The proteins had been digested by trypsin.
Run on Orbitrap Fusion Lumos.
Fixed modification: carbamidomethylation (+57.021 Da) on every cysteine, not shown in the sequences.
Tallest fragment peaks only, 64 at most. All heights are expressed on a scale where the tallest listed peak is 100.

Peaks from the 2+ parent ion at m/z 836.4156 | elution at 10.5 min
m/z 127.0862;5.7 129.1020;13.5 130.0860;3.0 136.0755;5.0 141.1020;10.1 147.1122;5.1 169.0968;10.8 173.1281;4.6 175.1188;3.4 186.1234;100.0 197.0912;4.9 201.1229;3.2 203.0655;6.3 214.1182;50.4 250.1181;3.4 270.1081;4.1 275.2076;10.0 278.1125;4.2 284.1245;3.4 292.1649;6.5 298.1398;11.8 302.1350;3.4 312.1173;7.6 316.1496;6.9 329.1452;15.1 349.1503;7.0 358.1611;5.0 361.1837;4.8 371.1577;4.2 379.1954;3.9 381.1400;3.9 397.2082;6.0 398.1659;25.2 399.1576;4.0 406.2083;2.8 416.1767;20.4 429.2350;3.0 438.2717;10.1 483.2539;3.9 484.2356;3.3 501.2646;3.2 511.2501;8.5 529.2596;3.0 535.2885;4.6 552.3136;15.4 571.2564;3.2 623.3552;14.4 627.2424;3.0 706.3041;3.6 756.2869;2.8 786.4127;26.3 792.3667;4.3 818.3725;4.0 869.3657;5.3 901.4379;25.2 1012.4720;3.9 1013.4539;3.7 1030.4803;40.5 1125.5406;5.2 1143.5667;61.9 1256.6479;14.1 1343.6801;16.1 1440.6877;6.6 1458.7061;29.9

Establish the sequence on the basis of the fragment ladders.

Precursor: m/z 836.4156; charge: 2+; neutral mass: 1670.817 Da.

y fragments, read from the C-terminus, starting with one water and one proton (19.018):
y1 147.1122: +128.0944 = K
y2 275.2076: +128.0954 = K
y3 438.2717: +163.0641 = Y
y4 552.3136: +114.0419 = N
y5 623.3552: +71.0416 = A
y6 786.4127: +163.0575 = Y
y7 901.4379: +115.0252 = D
y8 1030.4803: +129.0424 = E
y9 1143.5667: +113.0864 = L/I
y10 1256.6479: +113.0812 = L/I
y11 1343.6801: +87.0322 = S
y12 1458.7061: +115.0260 = D
Last y ion to whole peptide (MH+): 213.12 = maybe G + R, or N + V; order not shown

We read the b series from the N-terminus, starting from a proton (1.007):
b2 214.1182: +213.1109 = maybe G + R, or N + V; order not shown
b3 329.1452: +115.0270 = D
b4 416.1767: +87.0315 = S
b5 529.2596: +113.0829 = L/I

Reading, N- to C-terminus: [gap 213.1109]DSLLEDYANYKK (unresolved stretches are given as masses). Mass does not tell L from I, so L stands for either.

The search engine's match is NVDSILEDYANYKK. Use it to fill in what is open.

- NV: calculated 213.111, observed 213.1109
Peptide mass: 1670.815 Da (calculated).

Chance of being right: 99%
Peaks accounted for:
ion	m/z
y1+	147.1122
y2+	275.2076
y3+	438.2717
y4+	552.3136
y5+	623.3552
y6+	786.4127
y7+	901.4379
y8+	1030.4803
y9+	1143.5667
y10+	1256.6479
y11+	1343.6801
y12+	1458.7061
b2+	214.1182
b3+	329.1452
b4+	416.1767
b5+	529.2596
y1-H2O+	129.1020
y1-NH3+	130.0860
y4-NH3+	535.2885
y8-H2O+	1012.4720
y8-NH3+	1013.4539
y12-H2O+	1440.6877
b2-NH3+	197.0912
b3-NH3+	312.1173
b4-H2O+	398.1659
b5-H2O+	511.2501
a2+	186.1234
a5+	501.2646
int SI-CO	173.1281
int SI	201.1229
int DS	203.0655
int NY-CO	250.1181
int NY	278.1125
int VDS-H2O	284.1245
int YK	292.1649
int DSI-H2O	298.1398
int VDS	302.1350
int DSI	316.1496
int YAN	349.1503
int LED	358.1611
int NYK	406.2083
int DSIL	429.2350
Imm-Y	136.0755